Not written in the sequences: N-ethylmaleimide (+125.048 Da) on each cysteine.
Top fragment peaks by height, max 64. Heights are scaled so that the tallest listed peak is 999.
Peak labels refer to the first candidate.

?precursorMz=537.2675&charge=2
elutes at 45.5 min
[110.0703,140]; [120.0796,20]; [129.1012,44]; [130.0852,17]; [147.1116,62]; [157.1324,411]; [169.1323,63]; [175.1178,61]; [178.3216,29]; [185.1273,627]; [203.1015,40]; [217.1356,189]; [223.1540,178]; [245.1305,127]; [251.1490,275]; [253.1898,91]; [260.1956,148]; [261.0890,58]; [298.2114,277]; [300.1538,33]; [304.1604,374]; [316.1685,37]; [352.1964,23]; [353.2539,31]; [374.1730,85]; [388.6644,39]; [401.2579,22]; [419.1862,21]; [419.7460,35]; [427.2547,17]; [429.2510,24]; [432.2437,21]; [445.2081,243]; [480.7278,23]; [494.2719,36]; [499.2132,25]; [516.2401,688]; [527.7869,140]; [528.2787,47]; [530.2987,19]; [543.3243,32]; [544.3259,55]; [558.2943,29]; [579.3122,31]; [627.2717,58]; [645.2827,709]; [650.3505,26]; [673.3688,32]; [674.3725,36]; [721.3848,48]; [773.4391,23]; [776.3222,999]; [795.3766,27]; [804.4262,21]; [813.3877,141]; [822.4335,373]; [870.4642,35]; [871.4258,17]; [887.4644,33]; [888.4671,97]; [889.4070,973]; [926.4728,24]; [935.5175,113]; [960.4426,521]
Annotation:
- y1, 175.1178
- y2, 304.1604
- y3, 419.1862
- y4, 516.2401
- y5, 645.2827
- y6, 776.3222
- y6^2, 388.6644
- y7, 889.4070
- y7^2, 445.2081
- y8, 960.4426
- y8^2, 480.7278
- b2, 185.1273
- b3, 298.2114
- b4, 429.2510
- b5, 558.2943
- y4-NH3, 499.2132
- y5-H2O, 627.2717
- a2, 157.1324
- a4, 401.2579
- a5, 530.2987
- LM-CO internal, 217.1356
- LM internal, 245.1305
- ME internal, 261.0890
- ALM internal, 316.1685
- LME internal, 374.1730
Putative IDs:
- IALMEPDER, probability 99%
Elemental formula: C45H76N12O16S
Precursor error: -1.7 ppm
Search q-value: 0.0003
Likely interfering peptide: HLTAAFGDLK (2+, m/z 536.79): y1 147.1116, b2 251.1490, y2 260.1956, b3 352.1964, y4 432.2437, b5 494.2719, y5 579.3122, y6 650.3505, y7 721.3848, b8 813.3877, y8 822.4335, b9 926.4728, y9 935.5175

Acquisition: Species listed for the study: Yarrowia lipolytica and Rhodotorula toruloides. Sample details: strain: IFO0880; material: cells; method: label-free data-dependent acquisition, Orbitrap Fusion Lumos. The proteins underwent trypsin digestion. Ion dissociation was performed by HCD.